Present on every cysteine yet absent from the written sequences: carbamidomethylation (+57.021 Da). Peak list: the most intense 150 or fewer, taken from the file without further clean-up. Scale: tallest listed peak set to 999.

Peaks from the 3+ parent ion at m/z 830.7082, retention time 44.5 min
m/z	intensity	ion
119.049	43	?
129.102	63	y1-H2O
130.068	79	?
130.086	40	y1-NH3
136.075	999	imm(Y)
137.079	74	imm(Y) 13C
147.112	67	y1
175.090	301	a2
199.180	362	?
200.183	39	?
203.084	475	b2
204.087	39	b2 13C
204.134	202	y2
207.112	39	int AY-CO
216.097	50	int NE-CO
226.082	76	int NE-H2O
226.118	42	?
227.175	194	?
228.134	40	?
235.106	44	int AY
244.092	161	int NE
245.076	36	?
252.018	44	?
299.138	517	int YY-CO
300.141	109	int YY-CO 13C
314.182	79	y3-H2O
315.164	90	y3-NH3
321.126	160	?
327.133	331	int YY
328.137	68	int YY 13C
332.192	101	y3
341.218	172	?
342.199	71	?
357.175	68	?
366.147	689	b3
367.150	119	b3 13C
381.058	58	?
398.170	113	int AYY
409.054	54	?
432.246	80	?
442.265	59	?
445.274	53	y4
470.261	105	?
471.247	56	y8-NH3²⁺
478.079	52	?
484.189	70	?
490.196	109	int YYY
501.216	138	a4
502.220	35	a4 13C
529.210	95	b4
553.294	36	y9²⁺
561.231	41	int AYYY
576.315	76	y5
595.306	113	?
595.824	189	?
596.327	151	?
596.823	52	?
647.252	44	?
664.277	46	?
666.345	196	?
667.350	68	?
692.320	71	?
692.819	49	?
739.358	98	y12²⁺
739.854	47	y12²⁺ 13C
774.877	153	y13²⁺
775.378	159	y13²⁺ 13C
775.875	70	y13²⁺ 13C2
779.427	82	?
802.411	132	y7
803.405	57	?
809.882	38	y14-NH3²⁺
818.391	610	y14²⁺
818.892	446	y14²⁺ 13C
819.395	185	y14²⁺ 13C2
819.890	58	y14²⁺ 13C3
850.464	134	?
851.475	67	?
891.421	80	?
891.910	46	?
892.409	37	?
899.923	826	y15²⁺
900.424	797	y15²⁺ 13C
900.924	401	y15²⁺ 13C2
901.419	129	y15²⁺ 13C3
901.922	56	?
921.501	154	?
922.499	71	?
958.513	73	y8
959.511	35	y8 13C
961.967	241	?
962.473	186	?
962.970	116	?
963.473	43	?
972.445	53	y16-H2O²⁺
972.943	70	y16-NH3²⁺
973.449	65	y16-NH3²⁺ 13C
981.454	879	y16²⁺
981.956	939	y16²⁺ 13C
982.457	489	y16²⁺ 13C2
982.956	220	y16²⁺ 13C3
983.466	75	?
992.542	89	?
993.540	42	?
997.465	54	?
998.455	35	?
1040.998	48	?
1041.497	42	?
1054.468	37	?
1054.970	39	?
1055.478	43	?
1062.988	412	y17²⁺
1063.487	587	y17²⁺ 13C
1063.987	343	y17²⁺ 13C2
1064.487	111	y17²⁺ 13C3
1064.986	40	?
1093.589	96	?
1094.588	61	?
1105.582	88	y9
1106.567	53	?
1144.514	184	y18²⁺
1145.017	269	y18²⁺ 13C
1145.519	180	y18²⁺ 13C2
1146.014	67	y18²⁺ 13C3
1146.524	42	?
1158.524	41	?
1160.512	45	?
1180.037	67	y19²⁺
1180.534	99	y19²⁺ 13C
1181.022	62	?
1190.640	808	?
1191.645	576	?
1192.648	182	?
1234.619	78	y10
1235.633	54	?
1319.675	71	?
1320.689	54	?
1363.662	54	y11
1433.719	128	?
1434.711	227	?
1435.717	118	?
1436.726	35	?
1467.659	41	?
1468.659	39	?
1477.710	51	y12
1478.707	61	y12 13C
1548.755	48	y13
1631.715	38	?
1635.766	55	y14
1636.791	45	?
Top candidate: MAYYYYSANEEFRPEMLQGK (prob. 99%)
Chemical formula: C113H160N26O34S2; Mass error: -0.2 ppm; Share of listed intensity explained: 67%; From protein: 11-beta-hydroxysteroid dehydrogenase 1 (HSD11B1, P28845); Position in protein: 16-35; Species: Homo sapiens; Observed mass: 2489.103 Da; Order taken from the database: P14-E15

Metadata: Sample from Homo sapiens. Spectra were acquired by HCD fragmentation.